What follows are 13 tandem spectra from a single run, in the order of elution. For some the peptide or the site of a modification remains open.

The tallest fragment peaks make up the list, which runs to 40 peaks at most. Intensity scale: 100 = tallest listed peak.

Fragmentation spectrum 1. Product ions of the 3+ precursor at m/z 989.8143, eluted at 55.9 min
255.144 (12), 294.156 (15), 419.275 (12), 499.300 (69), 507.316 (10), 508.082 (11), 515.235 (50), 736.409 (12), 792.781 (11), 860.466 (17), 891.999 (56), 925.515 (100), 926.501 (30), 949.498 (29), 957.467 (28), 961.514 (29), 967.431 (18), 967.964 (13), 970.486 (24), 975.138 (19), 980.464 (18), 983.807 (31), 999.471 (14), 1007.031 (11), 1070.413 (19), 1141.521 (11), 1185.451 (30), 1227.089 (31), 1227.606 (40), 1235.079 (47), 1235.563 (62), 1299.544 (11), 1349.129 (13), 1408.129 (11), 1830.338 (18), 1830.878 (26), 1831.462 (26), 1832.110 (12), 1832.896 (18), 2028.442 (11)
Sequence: RGWDSSHEDDLPVYLARPGTTDQVPR
Estimated probability: 60%
Fragment assignments: y4 = 499.300, y16^2 = 891.999, b4 = 515.235, b22^2 = 1235.079, y22^2 = 1227.089, p-18^3 = 983.807, b10 = 1185.451, y17^2 = 949.498, y9 = 970.486, b9 = 1070.413, b17^2 = 999.471, y2-17 = 255.144, y18^2 = 1007.031

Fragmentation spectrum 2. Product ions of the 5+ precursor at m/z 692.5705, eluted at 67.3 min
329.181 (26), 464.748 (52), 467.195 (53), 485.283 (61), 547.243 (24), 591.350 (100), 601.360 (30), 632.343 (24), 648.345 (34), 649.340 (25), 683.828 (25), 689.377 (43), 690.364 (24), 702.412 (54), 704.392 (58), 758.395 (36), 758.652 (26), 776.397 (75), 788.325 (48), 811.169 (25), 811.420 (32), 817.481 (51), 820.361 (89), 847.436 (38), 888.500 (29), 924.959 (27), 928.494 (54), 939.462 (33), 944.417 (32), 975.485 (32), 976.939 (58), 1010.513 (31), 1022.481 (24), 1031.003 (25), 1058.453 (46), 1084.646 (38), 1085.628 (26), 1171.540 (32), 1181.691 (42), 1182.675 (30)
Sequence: SIQTPQSHGTLTAELWDNKVAPPAVLNDISKK
Estimated probability: 60%
Fragment assignments: y11^2 = 591.350, y9-18^2 = 485.283, y6 = 704.392, y7 = 817.481, y11 = 1181.691, y10 = 1084.646, b17-17^2 = 924.959, b3 = 329.181, y17^3 = 632.343

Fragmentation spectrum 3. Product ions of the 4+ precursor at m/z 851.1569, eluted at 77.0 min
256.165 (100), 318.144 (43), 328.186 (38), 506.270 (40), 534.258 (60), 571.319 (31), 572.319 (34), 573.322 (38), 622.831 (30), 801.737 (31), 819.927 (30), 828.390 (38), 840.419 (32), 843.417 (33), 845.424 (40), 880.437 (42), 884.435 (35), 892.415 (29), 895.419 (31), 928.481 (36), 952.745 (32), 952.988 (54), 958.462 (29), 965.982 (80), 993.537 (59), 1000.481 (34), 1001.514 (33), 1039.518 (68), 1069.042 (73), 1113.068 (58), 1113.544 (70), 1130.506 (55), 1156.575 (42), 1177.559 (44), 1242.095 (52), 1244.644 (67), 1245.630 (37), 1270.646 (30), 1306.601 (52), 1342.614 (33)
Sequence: AALMFANAEEEFFYEEQGKPEVLGGPDTRR
Estimated probability: 90%
Molecular formula: C151H225N39O49S; Mass error: -1.4 ppm; Explained intensity: 31%; Order not shown by the fragments: A1-L3, M4-A8, Y14-E15, E16-R30
Fragment assignments: b3 = 256.165, y17^2 = 965.982, y18^2 = 1039.518, y19^2 = 1113.068, y22^2 = 1306.601, y21^2 = 1242.095, y20^2 = 1177.559, y21^3 = 828.390, b24-17^2 = 1342.614, y15^2 = 819.927

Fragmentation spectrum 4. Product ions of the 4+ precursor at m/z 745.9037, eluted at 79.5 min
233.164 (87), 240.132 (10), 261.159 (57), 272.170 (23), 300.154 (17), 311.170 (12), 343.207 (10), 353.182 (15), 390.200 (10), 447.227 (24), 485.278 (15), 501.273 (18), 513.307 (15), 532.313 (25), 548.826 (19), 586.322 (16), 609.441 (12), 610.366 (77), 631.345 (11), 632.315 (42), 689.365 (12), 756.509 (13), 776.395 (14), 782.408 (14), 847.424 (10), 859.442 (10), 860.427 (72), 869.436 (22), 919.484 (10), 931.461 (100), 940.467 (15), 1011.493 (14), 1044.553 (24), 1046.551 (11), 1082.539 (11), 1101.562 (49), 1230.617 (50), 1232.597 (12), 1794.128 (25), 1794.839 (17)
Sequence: RLLLLFADTAASASASAPAAAAASGDPGPALR
Estimated probability: 90%
Molecular formula: C130H214N38O42; Mass error: +2.7 ppm; Explained intensity: 23%; Organism: Homo sapiens; Order not shown by the fragments: R1-L5, A7-A20, G25-D26, G28-R32
Fragment assignments: y6 = 610.366, y9 = 869.436, b10-18^2 = 548.826, y10 = 940.467, y5 = 513.307, y24-17^2 = 1011.493, y8 = 782.408, b6 = 756.509, b5 = 609.441, APAA internal = 311.170, y12 = 1082.539, APA internal = 240.132
Likely interfering peptide: FLEGLALDMGTAPR (2+, m/z 745.88): b2 = 261.159, y2 = 272.170, y3 = 343.207, b3 = 390.200, y5 = 501.273, y6 = 632.315, b8 = 859.442, y9 = 931.461, y11 = 1101.562

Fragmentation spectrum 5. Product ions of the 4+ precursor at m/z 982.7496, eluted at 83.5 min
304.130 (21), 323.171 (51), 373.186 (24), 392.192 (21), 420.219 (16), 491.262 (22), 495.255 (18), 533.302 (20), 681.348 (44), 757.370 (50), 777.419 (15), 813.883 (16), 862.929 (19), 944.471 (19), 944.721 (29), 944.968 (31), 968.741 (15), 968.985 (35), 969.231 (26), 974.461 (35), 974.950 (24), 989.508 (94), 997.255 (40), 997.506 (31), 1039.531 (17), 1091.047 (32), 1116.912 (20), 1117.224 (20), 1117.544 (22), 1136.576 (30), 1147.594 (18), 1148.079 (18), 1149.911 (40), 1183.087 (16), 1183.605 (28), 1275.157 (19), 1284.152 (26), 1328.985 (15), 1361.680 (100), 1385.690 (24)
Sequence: [+42.0106]-TEQMTLRGTLKGHNGWVTQIATTPQFPDMILSASR
Estimated probability: 90%
Molecular formula: C171H275N49O53S2; Mass error: -2.0 ppm; Explained intensity: 41%; Organism: Homo sapiens; Order not shown by the fragments: T1-Q19, P24-Q25, P27-D28, M29-I30, S32-R35
Fragment assignments: y12 = 1361.680, y9 = 989.508, y12^2 = 681.348, b19^2 = 1091.047, y10 = 1136.576, b23^2 = 1284.152, PQF internal = 373.186, y5 = 533.302, b23-18^2 = 1275.157, b20^2 = 1147.594, y9^2 = 495.255, y4 = 420.219, b21^2 = 1183.087, y7 = 777.419

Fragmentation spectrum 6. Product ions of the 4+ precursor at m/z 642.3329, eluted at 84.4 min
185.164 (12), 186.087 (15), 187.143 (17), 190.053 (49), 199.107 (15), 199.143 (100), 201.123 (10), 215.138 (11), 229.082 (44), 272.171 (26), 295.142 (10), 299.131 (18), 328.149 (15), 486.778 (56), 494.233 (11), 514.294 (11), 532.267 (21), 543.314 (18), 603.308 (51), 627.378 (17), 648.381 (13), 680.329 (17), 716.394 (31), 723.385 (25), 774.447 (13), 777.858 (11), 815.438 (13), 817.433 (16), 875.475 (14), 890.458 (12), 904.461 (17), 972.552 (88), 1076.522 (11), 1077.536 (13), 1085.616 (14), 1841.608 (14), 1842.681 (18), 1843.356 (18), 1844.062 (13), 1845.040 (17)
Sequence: GGPSPGDVEAIKNAIANASTLAEVER
Estimated probability: 60%
Fragment assignments: y5 = 603.308, y6 = 716.394, y4 = 532.267, b4 = 299.131, y8 = 904.461, y7 = 817.433, y21-17^2 = 1077.536

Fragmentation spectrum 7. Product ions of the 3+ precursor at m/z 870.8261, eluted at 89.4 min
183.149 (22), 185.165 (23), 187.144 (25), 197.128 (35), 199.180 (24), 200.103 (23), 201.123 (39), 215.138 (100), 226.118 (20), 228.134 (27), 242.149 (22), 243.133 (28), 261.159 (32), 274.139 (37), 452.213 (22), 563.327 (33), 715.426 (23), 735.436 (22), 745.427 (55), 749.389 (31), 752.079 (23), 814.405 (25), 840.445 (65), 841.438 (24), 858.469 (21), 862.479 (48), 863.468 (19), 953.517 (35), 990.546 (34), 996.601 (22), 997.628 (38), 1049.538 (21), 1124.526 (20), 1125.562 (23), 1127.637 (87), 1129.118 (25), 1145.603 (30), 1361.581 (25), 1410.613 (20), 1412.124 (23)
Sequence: DLKPQNLLINTEGAIKLADFGLAR
Estimated probability: 60%
Fragment assignments: y21^2 = 1127.637, y8 = 862.479, a2 = 201.123, y5 = 563.327, y7 = 749.389

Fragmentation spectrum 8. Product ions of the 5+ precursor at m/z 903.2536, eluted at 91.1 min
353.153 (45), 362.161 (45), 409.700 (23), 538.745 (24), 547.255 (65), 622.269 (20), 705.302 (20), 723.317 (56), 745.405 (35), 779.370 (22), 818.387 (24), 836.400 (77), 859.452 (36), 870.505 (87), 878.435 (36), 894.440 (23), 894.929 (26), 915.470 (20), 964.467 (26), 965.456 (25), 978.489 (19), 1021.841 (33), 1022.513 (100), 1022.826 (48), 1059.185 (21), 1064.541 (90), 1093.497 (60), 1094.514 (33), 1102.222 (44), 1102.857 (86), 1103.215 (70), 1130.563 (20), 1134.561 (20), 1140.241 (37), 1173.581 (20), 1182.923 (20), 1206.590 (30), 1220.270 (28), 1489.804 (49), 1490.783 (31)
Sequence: HQNQNTIQELLQNCSDCLMRAELIVQPELKYGDGIQLTR
Estimated probability: 60%
Fragment assignments: y9 = 1022.513, b7 = 836.400, b9^2 = 547.255, b9 = 1093.497, b6 = 723.317, y13 = 1489.804, b6^2 = 362.161, b6-18^2 = 353.153, y8 = 859.452, y13^2 = 745.405, b10 = 1206.590, b8 = 964.467, b9-17^2 = 538.745, b7-18 = 818.387, b7-18^2 = 409.700, b6-18 = 705.302, b5 = 622.269

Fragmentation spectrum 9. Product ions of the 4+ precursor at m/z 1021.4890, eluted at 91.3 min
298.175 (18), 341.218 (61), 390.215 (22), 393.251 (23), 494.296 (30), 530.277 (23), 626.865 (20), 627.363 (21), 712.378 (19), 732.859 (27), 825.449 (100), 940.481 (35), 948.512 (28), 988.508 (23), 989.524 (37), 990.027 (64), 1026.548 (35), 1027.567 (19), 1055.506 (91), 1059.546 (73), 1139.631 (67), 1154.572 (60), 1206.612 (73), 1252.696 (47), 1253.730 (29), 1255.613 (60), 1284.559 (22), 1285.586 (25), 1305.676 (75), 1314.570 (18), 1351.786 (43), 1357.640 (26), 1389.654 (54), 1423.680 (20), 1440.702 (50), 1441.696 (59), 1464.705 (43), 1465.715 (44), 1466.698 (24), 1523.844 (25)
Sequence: KIGYNPDTVAFVPISGWNGDNMLEPSANM[+15.9949]PWFKGWK
Estimated probability: 60%
Fragment assignments: b12 = 1305.676, b10 = 1059.546, b11 = 1206.612, y24^2 = 1389.654, y12 isotope = 1465.715, y12 = 1464.705, y7 = 948.512, y12^2 = 732.859, y24-64^2 = 1357.640, b10^2 = 530.277, b9 = 988.508, y3 = 390.215, y22^2 = 1284.559, PIS internal = 298.175
Likely interfering peptide: NIILEEGKEILVGDVGQTVDDPYATFVK (3+, m/z 1021.53): b3 = 341.218, y3 = 393.251, y4 = 494.296, y7 = 825.449, y8 = 940.481, b9 = 1026.548, y9 = 1055.506, b10 = 1139.631, y10 = 1154.572, y11 = 1255.613, b12 = 1351.786, y13 = 1440.702

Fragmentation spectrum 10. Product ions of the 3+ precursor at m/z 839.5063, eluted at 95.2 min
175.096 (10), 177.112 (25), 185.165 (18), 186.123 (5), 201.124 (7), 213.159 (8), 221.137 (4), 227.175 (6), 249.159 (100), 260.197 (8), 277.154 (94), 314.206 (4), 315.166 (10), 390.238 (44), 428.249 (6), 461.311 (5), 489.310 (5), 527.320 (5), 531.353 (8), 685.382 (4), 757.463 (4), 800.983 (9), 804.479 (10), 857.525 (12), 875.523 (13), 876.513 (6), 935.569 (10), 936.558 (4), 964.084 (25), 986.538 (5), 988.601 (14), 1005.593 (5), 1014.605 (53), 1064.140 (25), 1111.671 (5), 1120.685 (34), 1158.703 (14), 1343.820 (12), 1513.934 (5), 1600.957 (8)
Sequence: YILVTGGVISGIGKGIIASSVGTILK
Estimated probability: 99%
Molecular formula: C116H202N28O33; Mass error: -0.7 ppm; Explained intensity: 89%; Organism: Homo sapiens; Order not shown by the fragments: Y1-I2, G7-V8, G11-I12, G13-K14, G15-I16, S19-V21, G22-I24, L25-K26
Fragment assignments: a2 = 249.159, b2 = 277.154, y22^2 = 1014.605, b3 = 390.238, y24^2 = 1120.685, y21^2 = 964.084, y23^2 = 1064.140, LV-28 internal = 185.165, y10 = 988.601, y12 = 1158.703, y9 = 875.523, y14 = 1343.820, y18^2 = 857.525, y20^2 = 935.569, VTGG internal = 315.166, y8 = 804.479, y17^2 = 800.983, LV internal = 213.159, y17 = 1600.957, y2 = 260.197, y5 = 531.353, VT internal = 201.124, IL internal = 227.175, a4 = 461.311, b4 = 489.310, y16 = 1513.934, y24-18^2 = 1111.671, y22-18^2 = 1005.593, GK internal = 186.123, y16^2 = 757.463, LVT internal = 314.206

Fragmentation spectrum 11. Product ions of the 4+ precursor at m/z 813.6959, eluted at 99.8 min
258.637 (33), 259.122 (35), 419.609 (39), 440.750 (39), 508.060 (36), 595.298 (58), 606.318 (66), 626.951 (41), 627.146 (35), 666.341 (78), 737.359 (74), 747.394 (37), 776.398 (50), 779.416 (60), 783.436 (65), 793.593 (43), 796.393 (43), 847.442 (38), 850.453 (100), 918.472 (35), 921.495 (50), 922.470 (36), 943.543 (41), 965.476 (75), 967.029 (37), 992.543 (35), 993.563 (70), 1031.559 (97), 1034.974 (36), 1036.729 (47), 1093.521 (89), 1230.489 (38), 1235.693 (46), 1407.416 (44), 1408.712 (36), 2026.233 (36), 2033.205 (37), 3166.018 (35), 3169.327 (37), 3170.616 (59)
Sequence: [-17.0265]-QATKDAGTIAGLNVLRIINEPTAAAIAYGLDK
Estimated probability: 90%
Molecular formula: C144H239N39O46; Mass error: -0.5 ppm; Explained intensity: 32%; Organism: Homo sapiens; Order not shown by the fragments: Q1-N19, P21-T22, Y28-K32
Fragment assignments: y8 = 850.453, b20^2 = 1031.559, b12-17 = 1093.521, y6 = 666.341, y7 = 779.416, y5 = 595.298, y9 = 921.495, b19^2 = 967.029, b10-18 = 922.470, y10 = 992.543

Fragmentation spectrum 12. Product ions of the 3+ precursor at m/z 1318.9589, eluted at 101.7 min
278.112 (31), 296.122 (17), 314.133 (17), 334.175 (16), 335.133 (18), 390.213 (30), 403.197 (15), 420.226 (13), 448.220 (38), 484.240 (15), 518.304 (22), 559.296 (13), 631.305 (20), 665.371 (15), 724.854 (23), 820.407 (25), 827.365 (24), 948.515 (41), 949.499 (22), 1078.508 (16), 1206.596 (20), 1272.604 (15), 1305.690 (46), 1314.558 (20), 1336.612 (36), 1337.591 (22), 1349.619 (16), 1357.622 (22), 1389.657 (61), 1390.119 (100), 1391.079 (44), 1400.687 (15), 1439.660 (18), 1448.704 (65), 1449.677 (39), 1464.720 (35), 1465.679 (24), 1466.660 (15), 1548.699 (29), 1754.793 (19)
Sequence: IGYNPDTVAFVPISGWNGDNM[+15.9949]LEPSANMPWFKGWK
Estimated probability: 85%
Molecular formula: C183H260N44O51S2; Mass error: +0.1 ppm; Explained intensity: 38%; Order not shown by the fragments: I1-Y3, P5-F10, P12-E23, P24-M28, P29-W30, G33-K35
Fragment assignments: y12 = 1448.704, y24^2 = 1389.657, y7 = 948.515, b4 = 448.220, y3 = 390.213, y12^2 = 724.854, y4 = 518.304, PDTVAF internal = 631.305, GYN internal = 335.133, PDT-18 internal = 296.122, PDT internal = 314.133, b3 = 334.175, b10 = 1078.508, PDTVA internal = 484.240, y5 = 665.371

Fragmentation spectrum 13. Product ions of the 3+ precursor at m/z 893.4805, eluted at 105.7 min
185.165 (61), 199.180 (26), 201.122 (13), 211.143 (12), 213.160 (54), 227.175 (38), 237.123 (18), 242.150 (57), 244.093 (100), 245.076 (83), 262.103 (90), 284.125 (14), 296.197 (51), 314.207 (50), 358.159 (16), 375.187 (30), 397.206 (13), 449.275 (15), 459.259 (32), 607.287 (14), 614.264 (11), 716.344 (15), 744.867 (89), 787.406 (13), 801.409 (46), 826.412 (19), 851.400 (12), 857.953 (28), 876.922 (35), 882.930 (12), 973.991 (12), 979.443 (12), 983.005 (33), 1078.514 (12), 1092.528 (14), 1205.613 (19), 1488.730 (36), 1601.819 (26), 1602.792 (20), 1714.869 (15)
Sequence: IVTYPGELLLQGVHDDVDIILLQD
Estimated probability: 60%
Fragment assignments: y2-18 = 244.093, y2 = 262.103, y2-17 = 245.076, a2 = 185.165, LQ internal = 242.150, b2 = 213.160, b3-18 = 296.197, b3 = 314.207, LL internal = 227.175, b18^2 = 983.005, b4-18 = 459.259, y3 = 375.187, LL-28 internal = 199.180, y3-17 = 358.159, PGE internal = 284.125, VT internal = 201.122, PGEL internal = 397.206, b18-18^2 = 973.991

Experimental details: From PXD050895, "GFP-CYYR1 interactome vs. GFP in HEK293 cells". Sample origin: Homo sapiens. Recorded for this sample: strain: HEK293; material: cell lysate; extract: GFP-Trap affinity pull-down. Enzyme used for proteolysis: trypsin. Spectra were acquired by HCD fragmentation; the instrument was Q Exactive HF-X.